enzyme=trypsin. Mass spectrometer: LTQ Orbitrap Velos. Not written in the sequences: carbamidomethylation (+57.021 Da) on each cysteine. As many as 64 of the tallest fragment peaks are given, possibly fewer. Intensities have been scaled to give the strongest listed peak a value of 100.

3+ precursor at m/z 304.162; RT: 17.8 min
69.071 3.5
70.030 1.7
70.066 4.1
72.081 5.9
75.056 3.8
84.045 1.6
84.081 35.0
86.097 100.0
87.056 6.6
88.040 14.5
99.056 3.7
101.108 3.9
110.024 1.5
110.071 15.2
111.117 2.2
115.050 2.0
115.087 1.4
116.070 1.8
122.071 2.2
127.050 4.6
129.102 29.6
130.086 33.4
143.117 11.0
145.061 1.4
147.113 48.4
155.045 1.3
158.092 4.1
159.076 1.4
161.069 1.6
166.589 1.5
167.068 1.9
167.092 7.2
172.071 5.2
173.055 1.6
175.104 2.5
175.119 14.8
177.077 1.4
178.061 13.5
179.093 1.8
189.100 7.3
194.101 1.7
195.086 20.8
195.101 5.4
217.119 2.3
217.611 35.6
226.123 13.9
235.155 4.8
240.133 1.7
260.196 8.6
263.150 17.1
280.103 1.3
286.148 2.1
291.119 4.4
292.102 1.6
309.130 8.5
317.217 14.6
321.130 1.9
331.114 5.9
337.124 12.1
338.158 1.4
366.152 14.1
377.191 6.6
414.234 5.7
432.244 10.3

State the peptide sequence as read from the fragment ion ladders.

A precursor at m/z 304.162 with charge 3+ means a neutral mass of 909.464 Da.

Series: y; read from: C-terminus; start: water plus a proton (19.018):
y1 147.113: +128.095 = K
y2 260.196: +113.083 = L/I
y3 317.217: +57.021 = G
y4 432.244: +115.027 = D
Gap from the last y ion to MH+: 478.23 = a stretch of undetermined residues

We read the b series from the N-terminus, starting from a proton (1.007):
b2 195.086: +194.079 = a gap, perhaps G + H
b3 309.130: +114.044 = N
b4 366.152: +57.022 = G

The complement of y 432.244 lies 113.08 from b 366.152: L/I

These steps get as far as [gap 194.079]NGLDGLK, leaving the gaps open. Mass does not tell L from I, so L stands for either.

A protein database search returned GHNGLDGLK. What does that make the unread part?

Gap 194.079 -> GH (194.080)
Total: 909.467 Da calculated, 909.464 Da from the precursor.

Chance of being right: 0.99
Fragment annotation: 84.081 (immonium K-NH3) | 86.097 (immonium L/I) | 87.056 (immonium N) | 88.040 (immonium D) | 101.108 (immonium K) | 110.071 (immonium H) | 129.102 (y1-H2O) | 130.086 (y1-NH3) | 145.061 (int(DG-CO)) | 147.113 (y1) | 167.092 (a2) | 172.071 (int(NG)) | 173.055 (int(DG)) | 177.077 (b2-H2O) | 195.086 (b2) | 260.196 (y2) | 291.119 (b3-H2O) | 292.102 (b3-NH3) | 309.130 (b3) | 317.217 (y3) | 338.158 (a4) | 366.152 (b4) | 414.234 (y4-H2O) | 432.244 (y4)